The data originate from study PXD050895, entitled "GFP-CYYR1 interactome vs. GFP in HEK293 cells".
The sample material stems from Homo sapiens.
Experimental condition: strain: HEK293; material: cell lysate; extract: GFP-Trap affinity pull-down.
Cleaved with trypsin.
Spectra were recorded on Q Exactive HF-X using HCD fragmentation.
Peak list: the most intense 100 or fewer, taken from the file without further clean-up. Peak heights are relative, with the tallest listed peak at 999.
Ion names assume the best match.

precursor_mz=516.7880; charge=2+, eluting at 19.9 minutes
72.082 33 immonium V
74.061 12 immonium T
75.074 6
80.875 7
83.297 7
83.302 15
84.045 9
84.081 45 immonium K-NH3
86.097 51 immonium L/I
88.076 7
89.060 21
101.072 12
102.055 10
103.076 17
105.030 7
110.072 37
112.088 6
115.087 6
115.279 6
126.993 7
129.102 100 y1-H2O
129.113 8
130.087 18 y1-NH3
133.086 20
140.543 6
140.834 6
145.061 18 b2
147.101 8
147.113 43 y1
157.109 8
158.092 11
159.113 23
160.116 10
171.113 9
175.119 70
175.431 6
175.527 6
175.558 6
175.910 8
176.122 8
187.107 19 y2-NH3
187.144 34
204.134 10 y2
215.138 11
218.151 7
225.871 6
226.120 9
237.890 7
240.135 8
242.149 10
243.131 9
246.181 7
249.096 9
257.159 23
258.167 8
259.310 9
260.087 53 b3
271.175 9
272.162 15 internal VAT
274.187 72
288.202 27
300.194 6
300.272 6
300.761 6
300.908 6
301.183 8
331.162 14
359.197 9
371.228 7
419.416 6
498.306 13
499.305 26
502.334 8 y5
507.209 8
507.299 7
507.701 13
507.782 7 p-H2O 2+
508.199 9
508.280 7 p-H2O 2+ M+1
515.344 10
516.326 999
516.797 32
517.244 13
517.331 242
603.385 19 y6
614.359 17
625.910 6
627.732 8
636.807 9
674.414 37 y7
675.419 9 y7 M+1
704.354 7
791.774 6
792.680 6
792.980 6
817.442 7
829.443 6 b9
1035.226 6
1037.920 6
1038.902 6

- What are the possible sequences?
  1) SGDVATGLKGK, 0.99